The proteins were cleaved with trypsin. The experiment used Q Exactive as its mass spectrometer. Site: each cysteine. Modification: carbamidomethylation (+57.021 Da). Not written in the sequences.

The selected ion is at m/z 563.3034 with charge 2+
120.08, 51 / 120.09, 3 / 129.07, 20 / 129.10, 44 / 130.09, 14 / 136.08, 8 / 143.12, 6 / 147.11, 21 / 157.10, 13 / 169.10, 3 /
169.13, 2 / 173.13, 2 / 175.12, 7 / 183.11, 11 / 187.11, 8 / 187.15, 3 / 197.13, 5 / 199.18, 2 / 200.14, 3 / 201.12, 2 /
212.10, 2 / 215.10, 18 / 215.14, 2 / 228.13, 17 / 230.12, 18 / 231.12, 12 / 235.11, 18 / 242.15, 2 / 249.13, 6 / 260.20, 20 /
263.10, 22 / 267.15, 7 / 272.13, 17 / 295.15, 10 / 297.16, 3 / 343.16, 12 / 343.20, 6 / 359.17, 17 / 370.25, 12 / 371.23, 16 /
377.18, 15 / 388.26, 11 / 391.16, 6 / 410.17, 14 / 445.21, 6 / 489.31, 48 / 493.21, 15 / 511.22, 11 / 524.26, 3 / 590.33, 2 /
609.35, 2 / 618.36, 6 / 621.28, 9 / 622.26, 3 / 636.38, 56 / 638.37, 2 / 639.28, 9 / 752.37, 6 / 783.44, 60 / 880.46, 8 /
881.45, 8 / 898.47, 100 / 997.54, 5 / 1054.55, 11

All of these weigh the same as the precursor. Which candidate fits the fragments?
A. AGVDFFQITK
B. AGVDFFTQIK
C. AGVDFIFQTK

B: AGVDFFTQIK.

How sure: very strong, 99%
What each peak is:
147.11	y1
260.20	y2
388.26	y3
489.31	y4
636.38	y5
783.44	y6
898.47	y7
997.54	y8
1054.55	y9
129.07	b2
228.13	b3
343.16	b4
129.10	y1-H2O
130.09	y1-NH3
370.25	y3-H2O
371.23	y3-NH3
618.36	y5-H2O
880.46	y7-H2O
881.45	y7-NH3
200.14	a3
157.10	int. GV
187.11	int. VD-CO
212.10	int. TQ-H2O
215.10	int. VD
230.12	int. TQ
231.12	int. FT-H2O
235.11	int. DF-CO
242.15	int. QI
249.13	int. FT
263.10	int. DF
267.15	int. FF-CO
272.13	int. GVD
295.15	int. FF
343.20	int. TQI
359.17	int. FTQ-H2O
377.18	int. FTQ
410.17	int. DFF
511.22	int. DFFT
524.26	int. FFTQ
120.08	immonium F